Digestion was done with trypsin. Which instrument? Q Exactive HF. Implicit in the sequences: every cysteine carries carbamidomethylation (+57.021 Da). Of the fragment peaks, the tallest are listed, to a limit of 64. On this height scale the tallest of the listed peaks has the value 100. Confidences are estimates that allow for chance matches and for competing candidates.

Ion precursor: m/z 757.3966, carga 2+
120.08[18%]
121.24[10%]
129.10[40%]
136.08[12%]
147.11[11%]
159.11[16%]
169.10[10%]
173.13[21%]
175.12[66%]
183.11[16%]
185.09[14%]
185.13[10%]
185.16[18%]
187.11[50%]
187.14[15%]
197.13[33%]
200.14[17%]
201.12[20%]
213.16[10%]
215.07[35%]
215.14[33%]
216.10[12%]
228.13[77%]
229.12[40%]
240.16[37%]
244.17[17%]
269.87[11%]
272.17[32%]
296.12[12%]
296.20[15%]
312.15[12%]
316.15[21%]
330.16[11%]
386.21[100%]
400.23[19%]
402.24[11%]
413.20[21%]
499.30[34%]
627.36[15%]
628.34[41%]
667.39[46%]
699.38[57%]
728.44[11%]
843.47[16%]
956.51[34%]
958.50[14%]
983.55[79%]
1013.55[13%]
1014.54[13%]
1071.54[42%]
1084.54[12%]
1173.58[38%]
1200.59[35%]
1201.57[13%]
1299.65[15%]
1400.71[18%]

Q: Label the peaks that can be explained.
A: y3 (386.21) | y1 (175.12) | y9 (1071.54) | y10 (1200.59) | y4 (499.30) | y8 (956.51) | b2-H2O (197.13) | b2 (215.14) | int(DSL) (316.15) | y12 (1400.71) | y5 (627.36) | y11 (1299.65) | a2 (187.14) | b3-H2O (296.20) | int(TVE-H2O) (312.15) | int(TVE) (330.16)

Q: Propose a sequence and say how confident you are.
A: ITVEDSLEQIPNR (prob. 0.99)

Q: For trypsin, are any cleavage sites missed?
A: None present.

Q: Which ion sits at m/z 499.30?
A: The peak at m/z 499.30 comes from y4, that is, the last 4 residues (IPNR), charge 1+.